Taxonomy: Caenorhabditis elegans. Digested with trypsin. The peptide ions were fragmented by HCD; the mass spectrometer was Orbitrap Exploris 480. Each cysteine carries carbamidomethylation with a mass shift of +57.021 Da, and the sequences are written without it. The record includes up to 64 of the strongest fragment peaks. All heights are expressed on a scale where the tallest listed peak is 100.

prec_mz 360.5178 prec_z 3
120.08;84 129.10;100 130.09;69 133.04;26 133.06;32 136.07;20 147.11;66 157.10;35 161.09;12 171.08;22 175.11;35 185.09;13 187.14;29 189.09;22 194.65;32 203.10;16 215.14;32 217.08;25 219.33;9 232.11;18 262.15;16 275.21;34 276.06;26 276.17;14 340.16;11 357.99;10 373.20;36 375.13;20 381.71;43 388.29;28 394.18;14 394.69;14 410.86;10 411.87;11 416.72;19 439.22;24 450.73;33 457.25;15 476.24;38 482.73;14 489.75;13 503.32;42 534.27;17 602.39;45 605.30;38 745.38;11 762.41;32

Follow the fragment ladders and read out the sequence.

The precursor sits at m/z 360.5178 with charge 3+, so the neutral mass is 1078.532 Da.

The y series is read from the C-terminus and starts from water plus a proton (19.018):
y1 147.11: +128.09 = K
y2 275.21: +128.10 = K
y3 388.29: +113.08 = L/I
y4 503.32: +115.03 = D
y5 602.39: +99.07 = V
y6 762.41: +160.02 = C(+57.02)
From the last y ion to the intact peptide (MH+): 317.13 = a gap that could be M + W

Together the steps give [317.13 Da]CVDLKK, with each open stretch written as its mass. L = Leu or Ile.

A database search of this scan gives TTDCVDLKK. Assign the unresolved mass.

Gap 317.13 -> TTD (317.122)
Its calculated mass is 1078.533 Da, and the precursor gives 1078.532.

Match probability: 0.99
Annotation: 147.11: y1 | 275.21: y2 | 388.29: y3 | 194.65: y3++ | 503.32: y4 | 602.39: y5 | 762.41: y6 | 381.71: y6++ | 439.22: y7++ | 489.75: y8++ | 203.10: b2 | 129.10: y1-H2O | 130.09: y1-NH3 | 745.38: y6-NH3 | 185.09: b2-H2O | 175.11: a2 | 189.09: TD-CO internal | 217.08: TD internal | 276.06: DC internal | 375.13: DCV internal | 133.04: immonium C(cam)